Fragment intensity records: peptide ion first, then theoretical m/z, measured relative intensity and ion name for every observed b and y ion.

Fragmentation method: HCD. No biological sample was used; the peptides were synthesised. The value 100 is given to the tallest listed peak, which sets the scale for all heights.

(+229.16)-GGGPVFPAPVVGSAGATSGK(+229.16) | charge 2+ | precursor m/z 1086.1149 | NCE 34
287.192	6	b1+
344.213	9	b2+
376.276	15	y1+
401.235	18	b3+
433.297	12	y2+
520.329	18	y3+
597.356	73	b5+
621.377	18	y4+
630.361	6	y12++
692.414	9	y5+
744.424	100	b6+
749.435	15	y6+
787.941	6	y15++
820.473	15	y7+
841.477	6	b7+
907.505	9	y8+
912.514	36	b8+
964.526	36	y9+
1063.594	18	y10+
1108.635	12	b10+
1207.704	12	b11+
1259.716	48	y12+
1330.753	9	y13+
1427.806	58	y14+
1574.874	15	y15+

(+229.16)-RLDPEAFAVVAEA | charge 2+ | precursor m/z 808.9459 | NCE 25
219.098	4	y2+
290.135	4	y3+
389.203	4	y4+
565.314	17	b8++
614.848	62	b9++
664.382	92	b10++
699.901	88	b11++
764.422	100	b12++
1129.620	4	b8+
1228.689	8	b9+
1327.757	8	b10+

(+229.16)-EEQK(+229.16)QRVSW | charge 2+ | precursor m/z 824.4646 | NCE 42
292.129	11	y2+
359.213	100	b1+
487.290	12	b4++
488.255	92	b2+
547.299	35	y4+
551.319	22	b5++
580.841	11	y7++
616.314	64	b3+
629.369	67	b6++
645.362	20	y8++
675.357	31	y5+
678.904	16	b7++
722.420	28	b8++
973.572	17	b4+
1032.615	27	y6+
1101.630	28	b5+
1160.674	46	y7+
1289.716	85	y8+

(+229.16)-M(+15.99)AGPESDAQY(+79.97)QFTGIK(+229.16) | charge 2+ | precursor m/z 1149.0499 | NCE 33
376.276	100	y1+
377.206	32	b1+
448.243	22	b2+
489.360	16	y2+
505.264	18	b3+
546.381	59	y3+
647.429	37	y4+
731.360	14	b5+
794.497	25	y5+
818.392	5	b6+
896.921	4	y13++
922.556	14	y6+
933.419	32	b7+
960.951	4	y15++
1004.456	7	b8+
1132.514	12	b9+
1165.586	10	y7+
1293.644	5	y8+
1364.681	37	y9+
1375.544	4	b10+
1479.708	6	y10+
1566.740	9	y11+
1792.836	7	y13+
1849.857	7	y14+
1920.894	4	y15+

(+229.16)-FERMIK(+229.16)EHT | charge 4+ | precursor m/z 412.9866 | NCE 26
120.066	10	y1+
257.124	2	y2+
331.695	3	b3++
372.216	3	y4++
377.239	2	b1+
421.926	7	b6+++
428.758	1	y5++
464.941	100	b7+++
494.278	1	y6++
506.281	3	b2+
510.627	47	b8+++
696.907	3	b7++

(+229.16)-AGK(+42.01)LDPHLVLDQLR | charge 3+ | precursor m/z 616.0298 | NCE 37
175.119	7	y1+
264.671	2	b3++
301.207	5	b1+
358.229	4	b2+
416.262	19	y3+
495.782	13	b7++
497.296	21	y8++
528.334	17	b3+
531.289	6	y4+
545.822	14	y9++
552.324	2	b8++
641.418	8	b4+
644.373	18	y5+
715.914	3	b11++
743.441	43	y6+
756.445	100	b5+
853.498	2	b6+
856.525	49	y7+
993.584	6	y8+
1090.637	4	y9+